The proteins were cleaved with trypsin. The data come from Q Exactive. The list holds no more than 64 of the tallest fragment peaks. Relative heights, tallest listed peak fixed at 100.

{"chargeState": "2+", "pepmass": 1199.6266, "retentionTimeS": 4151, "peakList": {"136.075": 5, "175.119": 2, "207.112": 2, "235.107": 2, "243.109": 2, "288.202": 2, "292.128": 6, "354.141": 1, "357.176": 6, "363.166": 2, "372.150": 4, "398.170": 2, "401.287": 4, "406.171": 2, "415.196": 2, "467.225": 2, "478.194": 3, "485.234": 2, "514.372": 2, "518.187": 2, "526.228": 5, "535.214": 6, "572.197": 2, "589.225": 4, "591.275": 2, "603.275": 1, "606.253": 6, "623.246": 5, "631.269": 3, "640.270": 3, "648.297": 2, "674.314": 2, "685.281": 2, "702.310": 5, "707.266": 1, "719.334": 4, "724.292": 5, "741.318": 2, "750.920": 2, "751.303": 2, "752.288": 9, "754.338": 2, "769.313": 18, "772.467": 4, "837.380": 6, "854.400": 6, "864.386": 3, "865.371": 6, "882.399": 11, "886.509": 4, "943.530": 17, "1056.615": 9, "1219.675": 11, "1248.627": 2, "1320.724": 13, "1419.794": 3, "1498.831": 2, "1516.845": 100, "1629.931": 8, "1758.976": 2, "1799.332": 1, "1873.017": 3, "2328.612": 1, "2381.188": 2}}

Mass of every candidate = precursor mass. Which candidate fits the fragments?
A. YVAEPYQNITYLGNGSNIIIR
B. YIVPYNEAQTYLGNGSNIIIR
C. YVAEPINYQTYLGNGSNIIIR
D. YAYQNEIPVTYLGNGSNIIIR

Candidate D. b and y ions with a match: 10 for A, 10 for B, 10 for C and 21 for D.

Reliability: confident
Labelled peaks: imm Y 136.075 | y1 175.119 | a2 207.112 | b2 235.107 | QN internal 243.109 | y2 288.202 | YQ internal 292.128 | QNE-H2O internal 354.141 | NEI internal 357.176 | AYQ internal 363.166 | QNE internal 372.150 | b3 398.170 | y3 401.287 | YQN internal 406.171 | QNEI internal 485.234 | y4 514.372 | b4 526.228 | YQNE internal 535.214 | b5-NH3 623.246 | b5 640.270 | a6 741.318 | b6-H2O 751.303 | b6-NH3 752.288 | b6 769.313 | y7 772.467 | a7 854.400 | b7-H2O 864.386 | b7-NH3 865.371 | b7 882.399 | y8 886.509 | y9 943.530 | y10 1056.615 | y11 1219.675 | y12 1320.724 | y13 1419.794 | y14-H2O 1498.831 | y14 1516.845 | y15 1629.931 | y16 1758.976 | y17 1873.017